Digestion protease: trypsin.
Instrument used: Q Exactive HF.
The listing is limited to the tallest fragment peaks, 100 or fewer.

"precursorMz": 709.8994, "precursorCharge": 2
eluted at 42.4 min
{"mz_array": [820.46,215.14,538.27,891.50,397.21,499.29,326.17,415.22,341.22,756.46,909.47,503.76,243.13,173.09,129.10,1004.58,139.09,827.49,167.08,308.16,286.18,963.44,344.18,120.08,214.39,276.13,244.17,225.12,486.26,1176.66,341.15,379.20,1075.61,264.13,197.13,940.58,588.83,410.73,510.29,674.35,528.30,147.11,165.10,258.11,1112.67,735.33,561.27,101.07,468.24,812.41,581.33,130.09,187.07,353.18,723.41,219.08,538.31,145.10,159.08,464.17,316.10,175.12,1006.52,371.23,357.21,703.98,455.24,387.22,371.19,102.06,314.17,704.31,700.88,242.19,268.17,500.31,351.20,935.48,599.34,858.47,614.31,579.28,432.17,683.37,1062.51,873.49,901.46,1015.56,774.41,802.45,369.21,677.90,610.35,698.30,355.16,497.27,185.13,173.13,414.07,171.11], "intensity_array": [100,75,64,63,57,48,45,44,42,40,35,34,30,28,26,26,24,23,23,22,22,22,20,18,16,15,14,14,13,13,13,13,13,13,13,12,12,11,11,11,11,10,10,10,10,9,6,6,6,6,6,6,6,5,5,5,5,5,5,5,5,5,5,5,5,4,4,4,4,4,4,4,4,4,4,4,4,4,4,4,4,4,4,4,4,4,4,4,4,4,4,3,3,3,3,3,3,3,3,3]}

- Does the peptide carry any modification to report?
  Yes - oxidation on M10.

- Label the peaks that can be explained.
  {"y_1 +K": 147.11, "y_6": 723.41, "y_7 +P": 820.46, "y_7++": 410.73, "y_8 +A": 891.50, "y_9 +L": 1004.58, "y_10 +A": 1075.61, "y_10++": 538.31, "y_11 +T": 1176.66, "y_11++": 588.83, "b_2 +EI": 243.13, "b_3 +T": 344.18, "b_4 +A": 415.22, "b_5 +L": 528.30, "b_6 +A": 599.34, "y_1-H2O": 129.10, "y_1-NH3": 130.09, "y_2-H2O": 242.19, "y_7-CH4SO": 756.46, "y_7-H2O": 802.45, "y_8-CH4SO": 827.49, "y_9-CH4SO": 940.58, "y_11-CH4SO": 1112.67, "b_2-H2O": 225.12, "b_3-H2O": 326.17, "b_4-H2O": 397.21, "b_5-H2O": 510.29, "b_6-H2O": 581.33, "a_1": 102.06, "a_2": 215.14, "a_4": 387.22, "a_5": 500.31, "precursor-CH4SO++": 677.90, "internal TA-CO": 145.10, "internal TA": 173.09, "internal AL": 185.13, "internal ITA-H2O": 268.17, "internal M[Oxidation]K": 276.13, "internal ITA": 286.18, "internal TALA": 357.21, "internal LAPS": 369.21, "internal PSTM[Oxidation]K": 561.27, "internal PSTM[Oxidation]KI": 674.35}

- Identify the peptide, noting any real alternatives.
  EITALAPSTM[Oxidation]KIK (confidence 99%)
Further peaks fit a co-eluting peptide: GEATVSFDDPPSAK/2 at m/z 710.83, with b_2 187.07, b_3 258.11, y_5 499.29, y_6 614.31, y_9 963.44, y_10 1062.51